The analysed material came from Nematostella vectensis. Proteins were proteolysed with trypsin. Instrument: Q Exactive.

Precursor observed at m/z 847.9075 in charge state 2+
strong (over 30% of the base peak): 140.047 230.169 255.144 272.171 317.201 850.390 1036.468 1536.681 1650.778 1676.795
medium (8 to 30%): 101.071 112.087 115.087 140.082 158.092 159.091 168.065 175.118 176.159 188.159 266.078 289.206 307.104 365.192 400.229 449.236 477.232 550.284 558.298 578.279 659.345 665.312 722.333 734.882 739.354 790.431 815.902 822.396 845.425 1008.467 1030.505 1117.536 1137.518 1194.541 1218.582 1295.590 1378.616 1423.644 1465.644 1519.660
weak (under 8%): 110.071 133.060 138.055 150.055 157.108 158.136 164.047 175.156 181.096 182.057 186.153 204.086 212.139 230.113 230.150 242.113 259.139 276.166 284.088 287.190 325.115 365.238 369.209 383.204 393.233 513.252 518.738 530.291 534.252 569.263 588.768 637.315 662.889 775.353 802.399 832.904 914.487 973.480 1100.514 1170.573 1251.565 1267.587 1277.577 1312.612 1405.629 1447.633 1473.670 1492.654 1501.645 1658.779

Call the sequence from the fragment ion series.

The precursor ion (m/z 847.9075, charge 2+) has a neutral mass of 1693.800 Da.

For the y series, read from the C-terminus and start from water plus a proton (19.018):
y1 175.118: +156.100 = R
y2 272.171: +97.053 = P
y3 400.229: +128.058 = Q
y5 558.298: +158.069 = possibly A + S, or G + T
y6 659.345: +101.047 = T
y7 845.425: +186.080 = W
y8 973.480: +128.055 = Q
y9 1030.505: +57.025 = G
y10 1117.536: +87.031 = S
y11 1218.582: +101.046 = T
y12 1378.616: +160.034 = C(+57.02)
Taking the last y ion from MH+ leaves 316.19 = S with the terminal +229.16

Reading from the N-terminal end, the b series starts at a proton (1.007):
b1 317.201: +316.194 = S with the terminal +229.16
b2 477.232: +160.031 = C(+57.02)
b3 578.279: +101.047 = T
b4 665.312: +87.033 = S
b5 722.333: +57.021 = G
b6 850.390: +128.057 = Q
b7 1036.468: +186.078 = W
b8 1137.518: +101.050 = T
b9 1194.541: +57.023 = G
b10 1295.590: +101.049 = T
b11 1423.644: +128.054 = Q
Between the last b ion and the whole peptide (MH+ - H2O): 253.15 = possibly P + R

(+229.16)-SC(+57.02)TSGQWTGTQPR, calculated mass 1693.805 Da, is the peptide that was matched.

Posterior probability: 99%
Annotated peaks: intact tag 230.169; b6 850.390; y2-NH3 255.144; y2 272.171; b1 317.201; b7 1036.468; y12 1378.616; y1 175.118; imm W 159.091; y10 1117.536; y9 1030.505; y11 1218.582; b2 477.232; b11 1423.644; y6 659.345; b8 1137.518; a1 289.206; b3 578.279; y5 558.298; y7 845.425; b4 665.312; imm Q 101.071; b5 722.333; a2 449.236; y1-NH3 158.092; a6 822.396; b10 1295.590; b9 1194.541; imm R-NH3 112.087; a3 550.284; y3 400.229; b10-H2O 1277.577; a10 1267.587; a4 637.315; y8 973.480; y10-NH3 1100.514; y3-NH3 383.204; int(TQ) 230.113; b11-H2O 1405.629; y1-H2O 157.108